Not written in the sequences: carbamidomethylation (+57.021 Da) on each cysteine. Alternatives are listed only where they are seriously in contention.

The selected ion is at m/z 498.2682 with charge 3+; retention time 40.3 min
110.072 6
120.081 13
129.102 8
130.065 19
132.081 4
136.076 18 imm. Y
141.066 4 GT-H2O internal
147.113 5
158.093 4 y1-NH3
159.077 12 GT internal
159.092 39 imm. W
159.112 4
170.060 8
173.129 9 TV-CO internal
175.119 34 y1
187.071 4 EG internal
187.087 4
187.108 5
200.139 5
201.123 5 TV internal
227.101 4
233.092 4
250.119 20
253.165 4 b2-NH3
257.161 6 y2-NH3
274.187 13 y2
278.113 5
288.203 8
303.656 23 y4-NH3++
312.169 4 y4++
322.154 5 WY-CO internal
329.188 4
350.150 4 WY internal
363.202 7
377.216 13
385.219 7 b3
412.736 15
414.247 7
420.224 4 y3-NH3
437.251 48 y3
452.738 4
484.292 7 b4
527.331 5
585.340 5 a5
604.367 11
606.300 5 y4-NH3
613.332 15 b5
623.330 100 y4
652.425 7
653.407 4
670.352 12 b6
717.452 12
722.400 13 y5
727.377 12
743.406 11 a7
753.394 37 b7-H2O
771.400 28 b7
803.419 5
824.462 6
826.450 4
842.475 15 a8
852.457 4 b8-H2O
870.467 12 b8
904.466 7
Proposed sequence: LRDVEGTVWYVR (confident, 99%)
Modifications: none; Chemical formula: C68H105N19O19; Error: -0.4 ppm; Intensity explained: 68%; Cleavages seen: 9 of 11; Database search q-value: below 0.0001; Taxon: Frankia alni; Neutral mass: 1491.783 Da; Order taken from the database: L1-D3

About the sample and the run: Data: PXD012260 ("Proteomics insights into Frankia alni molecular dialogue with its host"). This one is from Frankia alni ACN14a. The sample: strain: ACN14a. Enzyme: trypsin. Data acquired on Q Exactive.